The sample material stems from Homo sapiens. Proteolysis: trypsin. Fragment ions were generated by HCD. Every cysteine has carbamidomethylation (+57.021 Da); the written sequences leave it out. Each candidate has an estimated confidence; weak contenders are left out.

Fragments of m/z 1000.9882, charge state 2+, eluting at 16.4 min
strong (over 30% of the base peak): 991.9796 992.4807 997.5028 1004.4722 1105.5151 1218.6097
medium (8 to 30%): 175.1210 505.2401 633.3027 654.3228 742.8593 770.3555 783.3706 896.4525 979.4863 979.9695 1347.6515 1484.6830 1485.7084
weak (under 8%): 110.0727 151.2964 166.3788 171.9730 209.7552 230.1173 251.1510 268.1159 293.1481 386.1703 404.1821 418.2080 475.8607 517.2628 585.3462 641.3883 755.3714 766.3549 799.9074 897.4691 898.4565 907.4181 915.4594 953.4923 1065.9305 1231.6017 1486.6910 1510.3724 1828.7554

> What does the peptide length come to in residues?
Peptide length = 18 residues.

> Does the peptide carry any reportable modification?
Modifications to report: none.

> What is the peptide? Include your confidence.
SSTQLHELTPHHQSGGER
Probability correct: 0.99
Other possibilities: none found

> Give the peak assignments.
1004.4722	y9+
992.4807	precursor-NH3++
1105.5151	y10+
991.9796	precursor-H2O++
997.5028	b9+
1218.6097	y11+
896.4525	b8+
783.3706	b7+
1347.6515	y12+
770.3555	y7+
654.3228	b6+
1484.6830	y13+
979.4863	b9-H2O+
742.8593	y13++
175.1210	y1+
505.2401	y5+
633.3027	y6+
517.2628	b5+
907.4181	y8+
386.1703	b4-H2O+
1231.6017	b11+
404.1821	b4+
766.3549	b7-NH3+
251.1510	internal LH
230.1173	internal TQ
755.3714	a7+
418.2080	y4+
110.0727	immonium H

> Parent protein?
Structural maintenance of chromosomes protein 5 (SMC5, Q8IY18), residues 979 to 996.

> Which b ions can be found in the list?
b4, b5, b6, b7, b8, b9 and b11.

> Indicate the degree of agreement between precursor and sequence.
Calculated m/z 1000.9803 implies an error of +7.9 ppm.

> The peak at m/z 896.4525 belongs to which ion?
m/z 896.4525 is b8+: the first 8 residues (SSTQLHEL), charge 1+.